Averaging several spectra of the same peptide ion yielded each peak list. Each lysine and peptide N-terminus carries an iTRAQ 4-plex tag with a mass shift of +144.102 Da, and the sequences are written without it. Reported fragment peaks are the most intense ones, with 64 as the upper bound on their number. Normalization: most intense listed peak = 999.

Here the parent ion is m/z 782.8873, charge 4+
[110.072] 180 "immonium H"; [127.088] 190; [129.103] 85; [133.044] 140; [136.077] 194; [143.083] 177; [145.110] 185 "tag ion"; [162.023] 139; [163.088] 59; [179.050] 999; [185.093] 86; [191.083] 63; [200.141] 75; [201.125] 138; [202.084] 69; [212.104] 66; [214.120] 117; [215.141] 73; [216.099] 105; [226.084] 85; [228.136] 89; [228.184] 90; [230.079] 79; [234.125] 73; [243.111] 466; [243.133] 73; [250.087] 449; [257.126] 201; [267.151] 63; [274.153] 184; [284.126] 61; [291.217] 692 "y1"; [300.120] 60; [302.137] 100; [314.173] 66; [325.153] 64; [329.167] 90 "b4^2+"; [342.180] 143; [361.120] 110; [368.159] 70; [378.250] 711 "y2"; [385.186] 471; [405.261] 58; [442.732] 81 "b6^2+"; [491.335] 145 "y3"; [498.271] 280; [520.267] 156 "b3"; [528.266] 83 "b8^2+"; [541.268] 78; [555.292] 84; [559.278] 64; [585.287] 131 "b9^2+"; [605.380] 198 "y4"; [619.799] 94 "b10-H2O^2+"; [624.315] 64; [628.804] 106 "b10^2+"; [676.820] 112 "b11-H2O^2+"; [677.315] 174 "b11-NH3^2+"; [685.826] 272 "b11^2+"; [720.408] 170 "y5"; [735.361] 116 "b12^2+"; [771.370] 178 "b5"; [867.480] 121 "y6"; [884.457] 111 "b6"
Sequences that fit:
* NFNHNIGNNSNVTTDITNFFDNLSK, very strong
Modified residues: only the fixed ones
Elemental formula: C130[13C]6H206N38[15N]2O45
Residues whose order the peaks leave open: N1-N3, G7-N8, T13-F19

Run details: Source species: Plasmodium falciparum. Fragmented by HCD.